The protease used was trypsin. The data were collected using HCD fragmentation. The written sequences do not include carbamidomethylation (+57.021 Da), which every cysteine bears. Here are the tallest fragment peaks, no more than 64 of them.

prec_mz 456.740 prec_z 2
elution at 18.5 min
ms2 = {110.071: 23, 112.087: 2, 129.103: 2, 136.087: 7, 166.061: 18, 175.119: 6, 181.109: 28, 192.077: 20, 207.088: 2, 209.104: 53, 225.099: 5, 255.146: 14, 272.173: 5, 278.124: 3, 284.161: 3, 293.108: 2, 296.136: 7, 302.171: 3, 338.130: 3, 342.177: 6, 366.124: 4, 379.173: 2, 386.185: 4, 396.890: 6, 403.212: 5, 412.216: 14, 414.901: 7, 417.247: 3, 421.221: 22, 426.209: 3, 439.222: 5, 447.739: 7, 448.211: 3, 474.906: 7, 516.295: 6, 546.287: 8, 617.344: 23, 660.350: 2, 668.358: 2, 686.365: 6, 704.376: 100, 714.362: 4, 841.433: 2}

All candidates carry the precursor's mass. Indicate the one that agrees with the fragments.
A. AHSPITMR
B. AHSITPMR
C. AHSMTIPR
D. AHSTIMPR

D
Matched b and y ions: 7 for A, 8 for B, 8 for C and 10 for D.

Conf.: 99%
Matched peaks: {"H immonium": 110.07, "R-NH3 immonium": 112.09, "y_1": 175.12, "a_2": 181.11, "internal HS-H2O": 207.09, "b_2": 209.10, "internal HS": 225.10, "y_2-NH3": 255.15, "y_2": 272.17, "b_3-H2O": 278.12, "internal STI-H2O": 284.16, "b_3": 296.14, "internal STI": 302.17, "b_4-H2O": 379.17, "y_3-NH3": 386.19, "y_3": 403.21, "y_7-H2O²⁺": 412.22, "y_7²⁺": 421.22, "parent-H2O²⁺": 447.74, "y_4": 516.30, "y_5": 617.34, "y_6-H2O": 686.37, "y_6": 704.38, "y_7": 841.43}